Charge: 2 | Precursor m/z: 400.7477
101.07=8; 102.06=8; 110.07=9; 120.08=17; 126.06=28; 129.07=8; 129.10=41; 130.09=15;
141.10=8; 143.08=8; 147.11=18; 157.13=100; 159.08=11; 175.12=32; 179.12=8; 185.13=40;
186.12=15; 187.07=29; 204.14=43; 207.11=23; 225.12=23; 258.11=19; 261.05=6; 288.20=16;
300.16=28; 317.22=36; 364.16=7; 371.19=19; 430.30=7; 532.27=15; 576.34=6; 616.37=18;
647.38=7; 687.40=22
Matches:
1) LAGELLGK (99%)
Modifications: none
Elemental formula: C36H65N9O11
Error: +0.6 ppm
Intensity explained: 69%
Backbone bonds with an ion: 6 of 7
Protein: Outer membrane protein assembly factor BamA (bamA, Q0KA24)
Residues: 311-318
Protein's organism: Cupriavidus necator
Order not shown by the fragments: G3-E4
Identified fragments: y1+ 147.11 | y2+ 204.14 | y3+ 317.22 | y4+ 430.30 | y6+ 616.37 | y7+ 687.40 | b2+ 185.13 | b4+ 371.19 | y1-H2O+ 129.10 | y1-NH3+ 130.09 | y2-H2O+ 186.12 | a2+ 157.13 | int AG-CO 101.07 | int AG 129.07 | int GE-CO 159.08 | int GE 187.07 | int AGE 258.11 | int GEL 300.16 | immonium E 102.06

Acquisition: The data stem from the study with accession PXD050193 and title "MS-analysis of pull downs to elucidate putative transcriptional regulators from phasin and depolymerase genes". Species of origin: Cupriavidus necator H16. Recorded for this sample: strain: Re2058/pCB113 (derived from H16); material: promoter pull-down eluate from crude protein extract; medium: mineral salts medium with canola oil and urea; treatment: promoter DNA pull-down. Proteins were proteolysed with trypsin. Data were collected on Q Exactive HF. Fragments with a clear isotope pattern were recalculated as singly charged ions.